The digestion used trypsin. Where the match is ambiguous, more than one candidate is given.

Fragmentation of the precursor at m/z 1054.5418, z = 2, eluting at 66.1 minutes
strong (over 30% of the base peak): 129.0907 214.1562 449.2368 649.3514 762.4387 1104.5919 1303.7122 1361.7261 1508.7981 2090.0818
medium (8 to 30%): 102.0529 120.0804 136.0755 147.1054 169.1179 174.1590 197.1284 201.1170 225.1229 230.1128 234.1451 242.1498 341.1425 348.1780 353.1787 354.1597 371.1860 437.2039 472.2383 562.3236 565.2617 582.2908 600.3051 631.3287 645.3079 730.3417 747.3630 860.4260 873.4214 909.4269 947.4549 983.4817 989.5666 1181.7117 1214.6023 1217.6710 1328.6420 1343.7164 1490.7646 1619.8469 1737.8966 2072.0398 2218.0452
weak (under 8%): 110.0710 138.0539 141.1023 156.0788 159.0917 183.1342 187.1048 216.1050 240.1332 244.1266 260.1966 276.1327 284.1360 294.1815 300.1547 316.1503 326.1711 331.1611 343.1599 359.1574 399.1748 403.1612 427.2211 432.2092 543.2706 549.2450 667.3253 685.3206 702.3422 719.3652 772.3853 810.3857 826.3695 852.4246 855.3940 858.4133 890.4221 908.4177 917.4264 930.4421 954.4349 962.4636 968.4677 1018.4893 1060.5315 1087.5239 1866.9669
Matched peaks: 234.1451 is y2 +SK, 449.2368 is y4 +TN, 562.3236 is y5 +L, 649.3514 is y6 +S, 762.4387 is y7 +I, 989.5666 is y9 +NL, 1104.5919 is y10 +D, 1217.6710 is y11 +L, 1361.7261 is y13 +GS, 1508.7981 is y14 +F, 1737.8966 is y16 +TQ, 1866.9669 is y17 +E, 242.1498 is b2 +QI, 371.1860 is b3 +E, 472.2383 is b4 +T, 600.3051 is b5 +Q, 747.3630 is b6 +F, 331.1611 is y3-NH3, 432.2092 is y4-NH3, 631.3287 is y6-H2O, 1343.7164 is y13-H2O, 1490.7646 is y14-H2O, 1619.8469 is y15-NH3, 225.1229 is b2-NH3, 353.1787 is b3-H2O, 354.1597 is b3-NH3, 582.2908 is b5-H2O, 730.3417 is b6-NH3, 873.4214 is b8-H2O, 1328.6420 is b12-H2O, 214.1562 is a2, 230.1128 is int. TQ, 276.1327 is int. QF, 316.1503 is int. SLD, 343.1599 is int. LDN, 359.1574 is int. ETQ, 120.0804 is F immonium
Rank 1: QIETQFGSLDNLISLTNSK
Match confidence: probable, 90%
Chemical formula: C91H150N24O33 | Calculated mass: 2107.0797 Da | Error: -5.1 ppm | Share of listed intensity explained: 57% | Bonds covered: 13 of 18 | Order not fixed by the main ion series: Q1-I2, G7-S8, N11-L12, T16-N17, S18-K19